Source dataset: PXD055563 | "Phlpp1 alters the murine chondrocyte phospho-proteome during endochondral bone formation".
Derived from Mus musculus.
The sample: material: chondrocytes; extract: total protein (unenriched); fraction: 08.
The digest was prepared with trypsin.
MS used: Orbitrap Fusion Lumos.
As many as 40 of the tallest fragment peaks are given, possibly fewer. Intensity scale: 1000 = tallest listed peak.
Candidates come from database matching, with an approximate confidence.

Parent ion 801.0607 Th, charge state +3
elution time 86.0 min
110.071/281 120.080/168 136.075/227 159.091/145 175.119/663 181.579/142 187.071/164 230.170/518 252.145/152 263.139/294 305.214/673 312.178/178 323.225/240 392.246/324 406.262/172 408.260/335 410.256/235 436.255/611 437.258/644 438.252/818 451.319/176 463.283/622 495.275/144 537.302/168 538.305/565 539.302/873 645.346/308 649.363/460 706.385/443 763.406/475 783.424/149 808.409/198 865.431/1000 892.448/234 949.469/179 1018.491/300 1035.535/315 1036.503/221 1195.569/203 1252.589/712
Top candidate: [+304.2071]-SAWGGEGSLGC[+57.0215]GIGYGYLHR
Assignment confidence: 0.99
Elemental formula: C100[13C]7H158N28[15N]2O31S
Monoisotopic mass: 2400.1606 Da
Error: -0.1 ppm
Cleavages seen: 16 of 19
Organism: Mus musculus
Observed mass: 2400.160 Da
What each peak is: imm. H 110.071, imm. Y 136.075, imm. W 159.091, y1 175.119, int. GE 187.071, cleaved tag 305.214, y2 312.178, b1 392.246, b2 463.283, y5 645.346, b3 649.363, b4 706.385, b5 763.406, y6 808.409, y7 865.431, b6 892.448, b7 949.469, b8-H2O 1018.491, y9 1035.535, b8 1036.503, y10 1195.569, y11 1252.589